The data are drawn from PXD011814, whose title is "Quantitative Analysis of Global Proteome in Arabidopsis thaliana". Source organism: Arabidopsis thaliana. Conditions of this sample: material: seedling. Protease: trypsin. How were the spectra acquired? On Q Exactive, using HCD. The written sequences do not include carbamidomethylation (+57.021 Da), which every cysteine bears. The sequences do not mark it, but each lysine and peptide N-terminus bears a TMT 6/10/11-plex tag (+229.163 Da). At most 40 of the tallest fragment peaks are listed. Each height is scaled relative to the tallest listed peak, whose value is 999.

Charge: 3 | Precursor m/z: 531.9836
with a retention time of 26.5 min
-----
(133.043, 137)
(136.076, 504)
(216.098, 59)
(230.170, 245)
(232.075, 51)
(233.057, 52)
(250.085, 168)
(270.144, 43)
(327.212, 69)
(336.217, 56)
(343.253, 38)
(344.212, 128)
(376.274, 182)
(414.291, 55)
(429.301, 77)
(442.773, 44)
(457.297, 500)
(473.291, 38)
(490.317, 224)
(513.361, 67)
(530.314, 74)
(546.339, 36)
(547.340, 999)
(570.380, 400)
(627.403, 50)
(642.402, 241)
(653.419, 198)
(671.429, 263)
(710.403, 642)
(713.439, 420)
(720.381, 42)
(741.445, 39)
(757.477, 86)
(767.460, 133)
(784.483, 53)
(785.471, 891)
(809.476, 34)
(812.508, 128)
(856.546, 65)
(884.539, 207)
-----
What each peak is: 376.27 = y1, 490.32 = y2, 547.34 = y3, 710.40 = y4, 809.48 = y5, 344.21 = b1, 457.30 = b2, 570.38 = b3, 671.43 = b4, 785.47 = b5, 884.54 = b6, 473.29 = y2-NH3, 530.31 = y3-NH3, 653.42 = b4-H2O, 767.46 = b5-H2O, 429.30 = a2, 757.48 = a5, 856.55 = a6, 216.10 = int(TN), 136.08 = immonium Y, 230.17 = cleaved tag
Possible identities:
1. NILTNVYGNK (prob. 0.99)
Mods: only the fixed ones
Share of listed intensity explained: 77%
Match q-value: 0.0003
Measured neutral mass: 1592.929 Da